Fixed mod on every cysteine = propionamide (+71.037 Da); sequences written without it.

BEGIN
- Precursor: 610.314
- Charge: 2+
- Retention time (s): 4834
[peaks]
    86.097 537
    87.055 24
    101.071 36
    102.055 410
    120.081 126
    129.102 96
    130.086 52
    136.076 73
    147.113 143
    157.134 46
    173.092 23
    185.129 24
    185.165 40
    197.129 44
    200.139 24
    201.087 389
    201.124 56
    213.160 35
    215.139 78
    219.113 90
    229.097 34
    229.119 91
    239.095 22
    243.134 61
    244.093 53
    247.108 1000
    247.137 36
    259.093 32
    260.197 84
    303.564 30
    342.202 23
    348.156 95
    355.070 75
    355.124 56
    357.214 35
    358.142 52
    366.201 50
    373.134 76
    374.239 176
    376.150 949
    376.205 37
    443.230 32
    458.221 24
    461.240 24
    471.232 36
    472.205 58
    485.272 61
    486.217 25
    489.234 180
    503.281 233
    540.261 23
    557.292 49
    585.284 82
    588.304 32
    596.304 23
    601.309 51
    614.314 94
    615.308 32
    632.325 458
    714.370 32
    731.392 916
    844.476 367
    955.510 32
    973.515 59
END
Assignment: VM(+15.99)ELQEVIDK
Reliability: fairly high, 90%
Molecular formula: C52H90N12O19S
Theoretical neutral mass: 1218.6166 Da
Bonds covered: 4 of 9
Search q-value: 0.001
Source protein: PTPRF interacting protein alpha 1 (PPFIA1, F1MD37)
Position in protein: 252-261
Neutral mass: 1218.613 Da
Order taken from the database: V1-M2, Q5-D9
Fragment assignments: immonium L/I at 86.097, immonium Q at 101.071, immonium E at 102.055, y1-H2O+ at 129.102, y1-NH3+ at 130.086, y1+ at 147.113, internal-VI-CO at 185.165, internal-EV-CO at 201.124, internal-VI at 213.160, internal-EL-CO at 215.139, a2+ at 219.113, b2-H2O+ at 229.097, internal-EV at 229.119, internal-EL at 243.134, b2+ at 247.108, internal-EVI at 342.202, a3+ at 348.156, y3-H2O+ at 357.214, b3-H2O+ at 358.142, y6++ at 366.201, b3+ at 376.150, a4+ at 461.240, b4-H2O+ at 471.232, b4+ at 489.234, p-H2O++ at 601.309, y6-NH3+ at 714.370, y6+ at 731.392, y7+ at 844.476, y8-H2O+ at 955.510, y8+ at 973.515

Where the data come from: Sample: Bos taurus. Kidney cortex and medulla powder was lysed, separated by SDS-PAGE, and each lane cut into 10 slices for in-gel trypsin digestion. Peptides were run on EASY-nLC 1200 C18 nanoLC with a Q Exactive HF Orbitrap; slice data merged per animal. Conditions of this sample: strain: German Holstein; material: kidney cortex and medulla; medium: total mixed ration, 15% crude protein. Cleaved with trypsin. The instrument was Q Exactive HF.